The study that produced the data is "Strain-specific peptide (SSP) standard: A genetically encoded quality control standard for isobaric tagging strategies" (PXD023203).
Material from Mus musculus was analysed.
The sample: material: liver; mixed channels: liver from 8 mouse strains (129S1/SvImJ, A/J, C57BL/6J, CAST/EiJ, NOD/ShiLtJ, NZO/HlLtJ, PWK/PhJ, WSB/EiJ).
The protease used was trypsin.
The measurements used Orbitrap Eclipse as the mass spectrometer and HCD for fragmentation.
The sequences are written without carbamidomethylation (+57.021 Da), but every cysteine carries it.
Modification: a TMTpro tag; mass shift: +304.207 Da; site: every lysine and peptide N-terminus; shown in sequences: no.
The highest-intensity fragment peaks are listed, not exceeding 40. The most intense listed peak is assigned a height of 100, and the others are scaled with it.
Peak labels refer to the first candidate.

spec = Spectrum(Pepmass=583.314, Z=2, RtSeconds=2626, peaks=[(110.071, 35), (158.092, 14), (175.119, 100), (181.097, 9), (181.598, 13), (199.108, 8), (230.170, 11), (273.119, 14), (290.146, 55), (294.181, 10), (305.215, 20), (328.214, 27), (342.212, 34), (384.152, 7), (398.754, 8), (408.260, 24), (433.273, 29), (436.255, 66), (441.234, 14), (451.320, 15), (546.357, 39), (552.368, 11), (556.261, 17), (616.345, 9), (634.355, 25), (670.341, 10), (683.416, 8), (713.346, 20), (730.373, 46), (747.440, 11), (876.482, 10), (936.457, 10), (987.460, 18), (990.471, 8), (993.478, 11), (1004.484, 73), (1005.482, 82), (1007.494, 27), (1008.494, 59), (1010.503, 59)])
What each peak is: y1 = 175.119 | y2 = 290.146 | y6 = 730.373 | b1 = 436.255 | b3 = 634.355 | b4 = 747.440 | b5 = 876.482 | y1-NH3 = 158.092 | y2-NH3 = 273.119 | y6-NH3 = 713.346 | b3-H2O = 616.345 | a1 = 408.260 | internal PTLE = 441.234 | internal PTLED = 556.261 | cleaved tag = 305.215
Potential peptides:
  MPTLEDR (99%)
Modifications: only the fixed ones
Formula: C43[13C]7H85N11[15N]2O16S
Theoretical neutral mass: 1164.6133 Da
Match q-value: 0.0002
Protein match: Cytochrome P450 2F2 (Cyp2f2, P33267)
Organism: Mus musculus